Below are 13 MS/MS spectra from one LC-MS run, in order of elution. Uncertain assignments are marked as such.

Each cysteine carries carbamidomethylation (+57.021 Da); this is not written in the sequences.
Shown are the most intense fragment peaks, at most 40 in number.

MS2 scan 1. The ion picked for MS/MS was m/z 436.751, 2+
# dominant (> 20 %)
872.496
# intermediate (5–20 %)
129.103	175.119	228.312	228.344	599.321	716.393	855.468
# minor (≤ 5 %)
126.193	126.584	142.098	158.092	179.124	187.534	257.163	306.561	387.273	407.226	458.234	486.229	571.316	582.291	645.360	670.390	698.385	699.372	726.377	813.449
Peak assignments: y1 +R (175.12) | y3 +IV (387.27) | y5 +EE (645.36) | y6 +A (716.39) | b4 (486.23) | b5 +I (599.32) | b6 +V (698.39) | y1-NH3 (158.09) | y2-NH3 (257.16) | y6-NH3 (699.37) | b5-NH3 (582.29) | a4 (458.23) | a6 (670.39) | p (872.50)
ID: RAEEIVR
Confidence in the match: 90%
Mods: none
Monoisotopic mass: 871.4876 Da
Bonds covered: 5 of 6
Protein: Uncharacterized protein, YkwD family (NCTC10529_02061, A0AAX2J747)

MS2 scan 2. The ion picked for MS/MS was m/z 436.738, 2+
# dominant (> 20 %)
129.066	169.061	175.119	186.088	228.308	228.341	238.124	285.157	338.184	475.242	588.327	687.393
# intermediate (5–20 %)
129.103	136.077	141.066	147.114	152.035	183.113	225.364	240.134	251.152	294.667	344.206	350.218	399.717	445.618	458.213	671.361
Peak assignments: nothing assigned
ID: no confident match

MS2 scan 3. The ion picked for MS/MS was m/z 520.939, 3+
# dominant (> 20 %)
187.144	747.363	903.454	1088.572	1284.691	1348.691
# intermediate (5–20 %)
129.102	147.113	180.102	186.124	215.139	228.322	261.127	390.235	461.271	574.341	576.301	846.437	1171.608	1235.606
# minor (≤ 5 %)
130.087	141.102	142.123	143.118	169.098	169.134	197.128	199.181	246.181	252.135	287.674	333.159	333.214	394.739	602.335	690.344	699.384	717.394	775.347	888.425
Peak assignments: nothing assigned
ID: unassigned

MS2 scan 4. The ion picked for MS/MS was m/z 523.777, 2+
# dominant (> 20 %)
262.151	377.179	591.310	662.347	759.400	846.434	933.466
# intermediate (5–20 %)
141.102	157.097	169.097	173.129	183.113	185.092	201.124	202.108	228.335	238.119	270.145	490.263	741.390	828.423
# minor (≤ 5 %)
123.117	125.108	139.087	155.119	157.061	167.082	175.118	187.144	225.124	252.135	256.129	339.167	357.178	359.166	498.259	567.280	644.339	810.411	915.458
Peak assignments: y1 +R (175.12) | y7 (846.43) | y8 +S (933.47) | b2 +LS (201.12) | y7-H2O (828.42) | y8-H2O (915.46) | b2-H2O (183.11) | a2 (173.13)
ID: LSNVELSER
Confidence in the match: 40%

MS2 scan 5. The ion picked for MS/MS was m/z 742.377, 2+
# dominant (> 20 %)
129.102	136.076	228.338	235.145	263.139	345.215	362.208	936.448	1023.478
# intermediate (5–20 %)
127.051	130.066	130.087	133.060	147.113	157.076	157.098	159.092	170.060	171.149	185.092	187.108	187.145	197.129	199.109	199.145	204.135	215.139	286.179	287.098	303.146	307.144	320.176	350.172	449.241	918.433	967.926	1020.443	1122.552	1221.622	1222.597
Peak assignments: nothing assigned
ID: not identified

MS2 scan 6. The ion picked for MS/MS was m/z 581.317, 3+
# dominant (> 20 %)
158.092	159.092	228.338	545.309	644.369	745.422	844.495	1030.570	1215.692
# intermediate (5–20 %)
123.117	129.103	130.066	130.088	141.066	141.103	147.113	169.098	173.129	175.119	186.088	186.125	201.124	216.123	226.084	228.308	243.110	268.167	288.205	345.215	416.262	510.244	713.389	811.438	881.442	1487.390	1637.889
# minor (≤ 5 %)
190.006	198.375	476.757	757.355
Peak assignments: nothing assigned
ID: none found

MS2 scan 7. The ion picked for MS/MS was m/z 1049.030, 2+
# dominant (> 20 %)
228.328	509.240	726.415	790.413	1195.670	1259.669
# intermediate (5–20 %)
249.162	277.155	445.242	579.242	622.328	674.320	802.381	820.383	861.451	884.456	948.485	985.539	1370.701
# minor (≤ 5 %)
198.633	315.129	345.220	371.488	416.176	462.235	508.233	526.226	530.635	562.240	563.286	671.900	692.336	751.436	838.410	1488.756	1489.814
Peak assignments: y4 (509.24) | y5 +I (622.33) | y7 +PA (790.41) | y8 +A (861.45) | y9 +S (948.49) | y12 +PIT (1259.67) | b2 +IY (277.16) | y4-CH4SO (445.24) | y7-CH4SO (726.42) | y10-CH4SO (985.54) | y12-CH4SO (1195.67) | y13-NH3 (1370.70) | b8-H2O (820.38) | a2 (249.16)
ID: IYSGSTTQPITSAPAISM[+15.9949]QK
Confidence in the match: 90%
Mods: oxidation on M18
Monoisotopic mass: 2096.0460 Da
Bonds covered: 7 of 19
Protein: PilC1 (pilC1, B6SE66)

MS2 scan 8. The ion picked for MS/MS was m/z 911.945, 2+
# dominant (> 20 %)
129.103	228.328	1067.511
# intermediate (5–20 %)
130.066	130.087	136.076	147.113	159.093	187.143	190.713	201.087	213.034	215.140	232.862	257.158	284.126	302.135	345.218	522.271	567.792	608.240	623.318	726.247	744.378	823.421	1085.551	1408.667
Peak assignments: y1 +K (147.11) | y9 (1067.51) | y13 (1408.67) | b2 +AE (201.09) | b3 +T (302.14) | y1-H2O (129.10) | y1-NH3 (130.09) | b3-H2O (284.13)
ID: AETIGANVNFDSQITDK
Confidence in the match: 90%
Mods: none
Monoisotopic mass: 1821.8745 Da
Bonds covered: 5 of 16
Protein: Heme/hemopexin utilization protein C (hxuC, A0AAX2J509)

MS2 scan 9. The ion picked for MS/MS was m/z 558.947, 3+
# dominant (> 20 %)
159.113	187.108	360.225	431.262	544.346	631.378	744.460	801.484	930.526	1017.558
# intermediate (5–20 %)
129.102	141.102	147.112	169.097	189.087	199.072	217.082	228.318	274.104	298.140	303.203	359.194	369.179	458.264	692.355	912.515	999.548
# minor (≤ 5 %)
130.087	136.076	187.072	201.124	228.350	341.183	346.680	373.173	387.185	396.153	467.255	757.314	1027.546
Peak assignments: y5 (692.36) | y5²⁺ (346.68) | b3 +EHE (396.15) | b6 +PTY (757.31) | immonium Y (136.08)
ID: EHEPTYILPAWYR
Confidence in the match: 90%
Mods: none
Monoisotopic mass: 1673.8202 Da
Bonds covered: 3 of 12
Protein: Phospholipase A1 (NCTC10529_01206, A0AAX2J3H7)
Probably mixed in: VSEGLSLAGGVK (2+), giving y1 (147.11) | b2 (187.11) | y3 (303.20) | y4 (360.23) | b4 (373.17) | y5 (431.26) | y6 (544.35) | y7 (631.38) | y8 (744.46) | y9 (801.48) | y10 (930.53) | y11 (1017.56)

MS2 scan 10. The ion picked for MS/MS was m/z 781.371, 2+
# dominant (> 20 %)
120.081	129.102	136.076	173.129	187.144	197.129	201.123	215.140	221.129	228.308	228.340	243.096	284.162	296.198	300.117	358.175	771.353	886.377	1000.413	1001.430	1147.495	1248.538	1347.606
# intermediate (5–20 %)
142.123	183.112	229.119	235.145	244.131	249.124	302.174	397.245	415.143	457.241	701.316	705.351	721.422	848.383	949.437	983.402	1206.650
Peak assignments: nothing assigned
ID: no reliable match

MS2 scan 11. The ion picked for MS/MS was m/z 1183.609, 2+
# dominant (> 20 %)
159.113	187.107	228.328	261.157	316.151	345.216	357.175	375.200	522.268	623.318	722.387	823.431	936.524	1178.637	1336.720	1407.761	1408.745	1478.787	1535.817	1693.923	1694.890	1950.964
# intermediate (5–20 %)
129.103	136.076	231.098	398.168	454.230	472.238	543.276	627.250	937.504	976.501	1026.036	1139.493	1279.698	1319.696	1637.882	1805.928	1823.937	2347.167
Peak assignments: nothing assigned
ID: not identified

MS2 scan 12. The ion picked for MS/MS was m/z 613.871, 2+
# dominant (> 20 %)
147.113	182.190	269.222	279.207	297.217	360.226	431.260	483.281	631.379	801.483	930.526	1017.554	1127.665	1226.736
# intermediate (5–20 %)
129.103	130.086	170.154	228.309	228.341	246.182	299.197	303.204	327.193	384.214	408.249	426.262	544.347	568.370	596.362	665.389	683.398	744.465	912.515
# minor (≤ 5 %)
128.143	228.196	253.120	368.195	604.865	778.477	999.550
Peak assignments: nothing assigned
ID: none found

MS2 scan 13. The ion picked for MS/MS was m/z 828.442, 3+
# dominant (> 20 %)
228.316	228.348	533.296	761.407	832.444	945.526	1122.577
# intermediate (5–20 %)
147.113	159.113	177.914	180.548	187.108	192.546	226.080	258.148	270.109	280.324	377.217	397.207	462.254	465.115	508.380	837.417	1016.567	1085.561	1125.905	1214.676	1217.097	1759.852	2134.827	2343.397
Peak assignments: y1 +K (147.11) | y4 +SVE (462.25) | y5 +A (533.30) | y7 +DL (761.41) | y8 +A (832.44) | y9 +L (945.53) | y10 +A (1016.57) | y2-H2O (258.15) | a2 (187.11) | internal DPIA (397.21)
ID: VDPIADIETIGTELALADLASVEK
Confidence in the match: 90%
Mods: none
Monoisotopic mass: 2482.3054 Da
Bonds covered: 7 of 23
Protein: Ribosome-binding ATPase YchF (engD, A0AAX2IZX8)

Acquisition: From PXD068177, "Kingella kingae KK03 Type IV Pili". Origin (species): Kingella kingae PYKK081. Pili sheared from plate-grown bacteria, ultracentrifuged and ammonium sulfate precipitated; PreOmics iST in-solution LysC/trypsin digestion; nano UPLC on Orbitrap Exploris 480, data-dependent acquisition; MaxQuant search. Sample conditions: strain: KK03; genotype: wild type; material: purified type IV pili; medium: chocolate agar. Proteolytic enzyme: trypsin. Measured on Orbitrap Exploris 480.